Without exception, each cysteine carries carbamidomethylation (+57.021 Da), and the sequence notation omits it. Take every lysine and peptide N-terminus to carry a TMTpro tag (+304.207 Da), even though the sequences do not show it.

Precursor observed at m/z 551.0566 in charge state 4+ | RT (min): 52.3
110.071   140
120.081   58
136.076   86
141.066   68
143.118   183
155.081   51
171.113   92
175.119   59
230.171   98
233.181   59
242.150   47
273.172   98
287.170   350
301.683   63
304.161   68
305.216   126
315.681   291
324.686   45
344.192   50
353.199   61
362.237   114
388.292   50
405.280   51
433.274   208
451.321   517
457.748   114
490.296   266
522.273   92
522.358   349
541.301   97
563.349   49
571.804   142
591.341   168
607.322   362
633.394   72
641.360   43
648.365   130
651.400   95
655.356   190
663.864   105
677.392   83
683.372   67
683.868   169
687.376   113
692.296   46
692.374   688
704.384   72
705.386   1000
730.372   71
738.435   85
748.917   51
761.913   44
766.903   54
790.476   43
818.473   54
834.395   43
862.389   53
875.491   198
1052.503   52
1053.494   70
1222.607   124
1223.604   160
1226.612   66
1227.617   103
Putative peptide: GAGTGGLGLAVEGPSEAK and a sodium ion in place of a proton (+21.982 Da), position not fixed by the fragments 90%
Precursor neutral mass: 2200.197 Da
Annotated peaks: [(451.32, "y1"), (522.36, "y2"), (651.40, "y3"), (738.44, "y4"), (522.27, "y7 2+"), (571.80, "y8 2+"), (607.32, "y9 2+"), (663.86, "y10 2+"), (692.37, "y11 2+"), (748.92, "y12 2+"), (362.24, "b1"), (433.27, "b2"), (490.30, "b3"), (591.34, "b4"), (648.37, "b5"), (705.39, "b6"), (818.47, "b7"), (875.49, "b8"), (633.39, "y3-H2O"), (655.36, "y10-NH3 2+"), (683.37, "y11-H2O 2+"), (683.87, "y11-NH3 2+"), (687.38, "b6-H2O"), (405.28, "a2"), (563.35, "a4"), (677.39, "a6"), (790.48, "a7"), (143.12, "internal-GL-CO"), (155.08, "internal-GP"), (171.11, "internal-GL"), (242.15, "internal-GLA"), (305.22, "whole tag")]

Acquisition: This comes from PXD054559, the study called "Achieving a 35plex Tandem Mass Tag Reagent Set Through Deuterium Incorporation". Biological source: Homo sapiens. Experimental condition: material: cells. Enzymatic digestion was performed using trypsin. Peptide fragmentation: HCD.